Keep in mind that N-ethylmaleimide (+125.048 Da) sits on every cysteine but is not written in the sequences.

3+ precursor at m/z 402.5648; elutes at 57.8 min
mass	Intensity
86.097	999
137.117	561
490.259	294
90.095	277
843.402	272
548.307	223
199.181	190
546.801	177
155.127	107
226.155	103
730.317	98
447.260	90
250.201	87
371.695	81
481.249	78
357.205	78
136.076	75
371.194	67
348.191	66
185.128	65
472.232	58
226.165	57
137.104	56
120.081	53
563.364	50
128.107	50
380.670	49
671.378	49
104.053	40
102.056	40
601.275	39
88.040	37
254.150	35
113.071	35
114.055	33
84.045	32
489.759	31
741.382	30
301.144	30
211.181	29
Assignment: LIK[Label:13C(6)15N(2)]LEEDMAK[Label:13C(6)15N(2)]
How sure: 0.99
Modified residues: a heavy SILAC label on K3 and a heavy SILAC label on K10; Theoretical neutral mass: 1204.6708 Da; Precursor mass error: +1.5 ppm; Protein's organism: Drosophila melanogaster; Order not fixed by the main ion series: none
Assigned peaks:
155.13 y(1) +K[Label:13C(6)15N(2)]
226.17 y(2) +A
357.21 y(3) +M
472.23 y(4) +D
601.28 y(5) +E
301.14 y(5)^2
730.32 y(6) +E
843.40 y(7) +L
490.26 y(8)^2 +K[Label:13C(6)15N(2)]
546.80 y(9)^2 +I
137.12 y(1)-H2O
481.25 y(8)-H2O^2
199.18 a(2)
250.20 internal IK[Label:13C(6)15N(2)]
84.05 imm. E-H2O
86.10 imm. L/I
88.04 imm. D
102.06 imm. E
104.05 imm. M

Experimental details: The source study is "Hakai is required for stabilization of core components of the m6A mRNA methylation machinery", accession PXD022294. The sample material stems from Drosophila melanogaster. The sample: strain: S2R+; material: cells; silac mix: Hakai knockdown (heavy) vs lacZ control knockdown (light), forward. Proteins were subjected to digestion with trypsin. Instrument: Q Exactive Plus, HCD.